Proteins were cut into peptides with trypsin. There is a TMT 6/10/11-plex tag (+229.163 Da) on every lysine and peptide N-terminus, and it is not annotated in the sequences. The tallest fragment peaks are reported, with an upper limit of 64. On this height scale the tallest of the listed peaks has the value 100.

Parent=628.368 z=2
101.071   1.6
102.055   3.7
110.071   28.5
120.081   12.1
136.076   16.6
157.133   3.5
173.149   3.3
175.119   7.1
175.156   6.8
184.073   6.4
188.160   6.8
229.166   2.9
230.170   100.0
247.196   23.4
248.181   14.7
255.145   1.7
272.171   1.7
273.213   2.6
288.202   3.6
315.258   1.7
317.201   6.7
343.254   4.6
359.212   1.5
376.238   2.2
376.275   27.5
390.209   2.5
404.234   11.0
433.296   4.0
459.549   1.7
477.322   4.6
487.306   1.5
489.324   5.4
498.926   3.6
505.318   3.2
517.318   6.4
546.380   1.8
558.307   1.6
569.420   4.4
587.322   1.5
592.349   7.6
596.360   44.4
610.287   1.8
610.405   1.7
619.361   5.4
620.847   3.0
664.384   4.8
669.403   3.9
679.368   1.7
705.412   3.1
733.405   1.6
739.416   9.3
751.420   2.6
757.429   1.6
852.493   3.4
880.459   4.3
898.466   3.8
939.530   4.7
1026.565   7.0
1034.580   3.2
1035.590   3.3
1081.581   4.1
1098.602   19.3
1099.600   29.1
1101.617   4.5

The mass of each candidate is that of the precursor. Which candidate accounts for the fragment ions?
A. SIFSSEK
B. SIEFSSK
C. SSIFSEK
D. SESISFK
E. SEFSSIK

C fits best.

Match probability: 0.99
Marked peaks: y1 376.275; y2 505.318; y3 592.349; y4 739.416; y5 852.493; y6 939.530; b1 317.201; b2 404.234; b3 517.318; b4 664.384; b5 751.420; b6 880.459; y2-18 487.306; b5-18 733.405; a2 376.238; a3 489.324; prec-18^2 619.361; imm(E) 102.055; imm(F) 120.081; tag ion 230.170